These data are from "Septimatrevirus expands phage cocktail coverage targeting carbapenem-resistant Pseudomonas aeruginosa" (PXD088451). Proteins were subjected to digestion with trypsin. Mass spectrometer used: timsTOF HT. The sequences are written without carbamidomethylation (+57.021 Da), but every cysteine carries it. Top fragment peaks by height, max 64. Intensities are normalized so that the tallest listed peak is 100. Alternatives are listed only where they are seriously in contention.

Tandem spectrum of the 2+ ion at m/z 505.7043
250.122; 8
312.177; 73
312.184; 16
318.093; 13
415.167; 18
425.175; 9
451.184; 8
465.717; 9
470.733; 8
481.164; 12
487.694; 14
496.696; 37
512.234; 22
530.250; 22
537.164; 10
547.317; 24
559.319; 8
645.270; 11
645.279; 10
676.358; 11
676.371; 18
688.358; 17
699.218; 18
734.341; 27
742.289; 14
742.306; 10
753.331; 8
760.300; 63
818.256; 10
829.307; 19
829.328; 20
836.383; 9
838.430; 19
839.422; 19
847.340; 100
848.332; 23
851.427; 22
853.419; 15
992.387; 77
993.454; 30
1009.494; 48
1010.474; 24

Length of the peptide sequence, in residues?
The peptide has 7 residues.

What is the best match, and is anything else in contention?
YSDDW[+31.9898]HR 90%

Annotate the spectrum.
y6 847.340, y2 312.177, y5 760.300, prec-H2O++ 496.696, y3 530.250, y3-H2O 512.234, y6-H2O 829.328, b5 699.218, y6-H2O++ 415.167, y5-H2O 742.289, int(SDD) 318.093, b4 481.164, y4 645.270